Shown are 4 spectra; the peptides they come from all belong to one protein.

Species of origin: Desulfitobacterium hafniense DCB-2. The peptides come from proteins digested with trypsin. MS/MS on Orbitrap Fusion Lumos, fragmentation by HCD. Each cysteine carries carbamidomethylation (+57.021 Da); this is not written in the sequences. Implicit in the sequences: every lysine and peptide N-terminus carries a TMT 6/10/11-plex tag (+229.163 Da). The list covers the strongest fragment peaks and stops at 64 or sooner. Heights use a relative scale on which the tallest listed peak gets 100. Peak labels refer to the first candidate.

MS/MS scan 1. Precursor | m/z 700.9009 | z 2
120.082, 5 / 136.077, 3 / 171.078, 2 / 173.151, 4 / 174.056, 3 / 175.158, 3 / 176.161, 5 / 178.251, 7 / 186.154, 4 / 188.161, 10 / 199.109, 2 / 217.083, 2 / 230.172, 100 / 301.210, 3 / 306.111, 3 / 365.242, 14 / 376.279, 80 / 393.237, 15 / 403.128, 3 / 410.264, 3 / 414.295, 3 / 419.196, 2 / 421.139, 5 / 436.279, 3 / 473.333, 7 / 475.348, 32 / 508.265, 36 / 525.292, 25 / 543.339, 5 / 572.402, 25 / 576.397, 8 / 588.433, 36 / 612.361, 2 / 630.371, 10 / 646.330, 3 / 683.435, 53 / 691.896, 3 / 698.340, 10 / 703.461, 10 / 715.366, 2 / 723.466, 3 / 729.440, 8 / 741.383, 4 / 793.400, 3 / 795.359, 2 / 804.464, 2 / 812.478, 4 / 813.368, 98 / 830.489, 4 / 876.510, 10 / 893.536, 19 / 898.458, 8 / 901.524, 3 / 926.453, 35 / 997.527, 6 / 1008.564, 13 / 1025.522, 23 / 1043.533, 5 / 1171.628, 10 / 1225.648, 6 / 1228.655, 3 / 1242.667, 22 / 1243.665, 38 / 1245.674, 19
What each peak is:
376.279 y1
475.348 y2
588.433 y3
703.461 y4
893.536 y5
1008.564 y6
393.237 b1
508.265 b2
698.340 b3
813.368 b4
926.453 b5
1025.522 b6
876.510 y5-NH3
795.359 b4-H2O
365.242 a1
898.458 a5
997.527 a6
691.896 precursor-H2O++
306.111 DW(kyn) internal
419.196 W(kyn)DL internal
421.139 DW(kyn)D internal
136.077 Imm-Y
230.172 cleaved tag
Assignment: YDW(kyn)DLVK (high, 90%)

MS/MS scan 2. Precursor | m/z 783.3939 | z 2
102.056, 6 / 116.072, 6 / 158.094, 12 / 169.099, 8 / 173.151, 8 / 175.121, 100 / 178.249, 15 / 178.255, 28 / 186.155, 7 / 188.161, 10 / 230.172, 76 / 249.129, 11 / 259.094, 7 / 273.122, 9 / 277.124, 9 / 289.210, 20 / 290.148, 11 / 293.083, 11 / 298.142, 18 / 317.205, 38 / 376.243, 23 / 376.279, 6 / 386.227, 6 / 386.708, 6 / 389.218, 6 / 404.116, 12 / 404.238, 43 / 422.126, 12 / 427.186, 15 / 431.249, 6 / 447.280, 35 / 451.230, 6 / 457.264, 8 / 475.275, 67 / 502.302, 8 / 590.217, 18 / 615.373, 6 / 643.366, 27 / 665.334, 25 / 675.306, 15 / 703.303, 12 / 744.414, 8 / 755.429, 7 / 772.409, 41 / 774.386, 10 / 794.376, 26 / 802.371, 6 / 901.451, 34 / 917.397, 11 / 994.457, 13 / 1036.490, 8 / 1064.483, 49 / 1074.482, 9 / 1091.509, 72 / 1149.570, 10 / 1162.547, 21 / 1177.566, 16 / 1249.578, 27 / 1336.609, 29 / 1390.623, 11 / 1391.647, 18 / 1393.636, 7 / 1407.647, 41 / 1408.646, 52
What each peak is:
175.121 y1
290.148 y2
389.218 y3
502.302 y4
665.334 y5
794.376 y6
994.457 y8
1091.509 y9
1162.547 y10
1249.578 y11
317.205 b1
404.238 b2
475.275 b3
643.366 b5
772.409 b6
901.451 b7
1064.483 b8
1177.566 b9
158.094 y1-NH3
273.122 y2-NH3
1074.482 y9-NH3
386.227 b2-H2O
457.264 b3-H2O
289.210 a1
376.243 a2
447.280 a3
615.373 a5
744.414 a6
1036.490 a8
1149.570 a9
774.386 precursor-H2O++
169.099 AP internal
249.129 M(diox)L-CO internal
259.094 EE internal
277.124 M(diox)L internal
293.083 EM(diox) internal
298.142 PAE internal
404.116 EEM(diox)-H2O internal
422.126 EEM(diox) internal
427.186 PAEE internal
590.217 PAEEM(diox) internal
703.303 PAEEM(diox)L internal
102.056 Imm-E
230.172 cleaved tag
Assignment: SSAPAEEM(diox)LVDR (high, 90%)

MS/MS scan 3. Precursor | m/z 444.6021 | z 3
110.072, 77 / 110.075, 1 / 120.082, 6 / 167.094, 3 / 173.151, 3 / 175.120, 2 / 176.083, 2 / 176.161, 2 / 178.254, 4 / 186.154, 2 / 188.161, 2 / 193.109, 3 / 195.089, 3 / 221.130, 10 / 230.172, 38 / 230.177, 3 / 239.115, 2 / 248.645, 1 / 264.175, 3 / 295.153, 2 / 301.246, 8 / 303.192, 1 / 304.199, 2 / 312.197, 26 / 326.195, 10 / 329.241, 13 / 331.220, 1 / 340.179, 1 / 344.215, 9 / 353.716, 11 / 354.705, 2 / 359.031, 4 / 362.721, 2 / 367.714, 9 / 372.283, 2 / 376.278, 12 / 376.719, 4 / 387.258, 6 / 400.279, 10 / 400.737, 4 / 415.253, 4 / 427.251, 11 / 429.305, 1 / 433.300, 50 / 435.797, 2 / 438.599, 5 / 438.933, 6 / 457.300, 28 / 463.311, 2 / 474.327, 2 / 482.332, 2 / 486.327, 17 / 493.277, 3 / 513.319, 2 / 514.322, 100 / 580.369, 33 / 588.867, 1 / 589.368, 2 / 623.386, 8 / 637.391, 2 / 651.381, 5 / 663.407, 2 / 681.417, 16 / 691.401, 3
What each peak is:
376.278 y1
433.300 y2
580.369 y3
681.417 y4
329.241 b1
400.279 b2
457.300 b3
514.322 b4
651.381 b5
326.195 b5++
376.719 b6++
663.407 y4-H2O
400.737 y5-H2O++
493.277 y8-H2O++
367.714 b6-H2O++
301.246 a1
372.283 a2
429.305 a3
486.327 a4
623.386 a5
438.599 precursor-H2O+++
167.094 GH-CO internal
195.089 GH internal
239.115 HT internal
110.072 Imm-H
120.082 Imm-F
230.172 cleaved tag
438.933 precursor-H2O+++ iso1
Assignment: VAGGHTFGK (very high, 99%)

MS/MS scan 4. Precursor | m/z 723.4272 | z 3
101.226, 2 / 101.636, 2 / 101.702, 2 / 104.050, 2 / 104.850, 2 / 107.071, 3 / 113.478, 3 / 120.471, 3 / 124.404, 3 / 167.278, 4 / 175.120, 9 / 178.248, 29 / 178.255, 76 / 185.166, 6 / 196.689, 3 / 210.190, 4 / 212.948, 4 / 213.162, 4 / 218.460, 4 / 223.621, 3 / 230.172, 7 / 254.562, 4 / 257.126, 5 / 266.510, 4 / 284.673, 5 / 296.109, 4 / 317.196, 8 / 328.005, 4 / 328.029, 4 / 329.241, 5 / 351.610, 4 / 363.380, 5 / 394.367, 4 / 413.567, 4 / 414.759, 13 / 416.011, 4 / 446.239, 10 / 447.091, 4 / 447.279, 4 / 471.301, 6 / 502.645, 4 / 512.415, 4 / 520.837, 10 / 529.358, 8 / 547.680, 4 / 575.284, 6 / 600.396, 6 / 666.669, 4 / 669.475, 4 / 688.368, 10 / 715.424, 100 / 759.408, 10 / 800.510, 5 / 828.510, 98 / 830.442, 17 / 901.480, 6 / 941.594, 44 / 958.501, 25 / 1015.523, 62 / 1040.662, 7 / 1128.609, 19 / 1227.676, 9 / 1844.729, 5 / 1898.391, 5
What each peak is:
175.120 y1
317.196 y3
446.239 y4
223.621 y4++
575.284 y5
688.368 y6
759.408 y7
830.442 y8
901.480 y9
958.501 y10
1015.523 y11
1128.609 y12
1227.676 y13
329.241 b1
529.358 b3
600.396 b4
715.424 b5
828.510 b6
941.594 b7
1040.662 b8
800.510 a6
185.166 IV-CO internal
213.162 IV internal
257.126 GGAA internal
230.172 cleaved tag
Assignment: VSLADLIVLGGAAAIEQ(deam)AAR (very high, 99%)

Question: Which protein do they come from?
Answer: Catalase-peroxidase (katG, Q24YU1).

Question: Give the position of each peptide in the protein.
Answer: VAGGHTFGK (255-263), YDWDLVK (328-334), VSLADLIVLGGAAAIEQAAR (527-546), SSAPAEEMLVDR (591-602).

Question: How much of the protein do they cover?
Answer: 48 of the 730 residues, or 7%.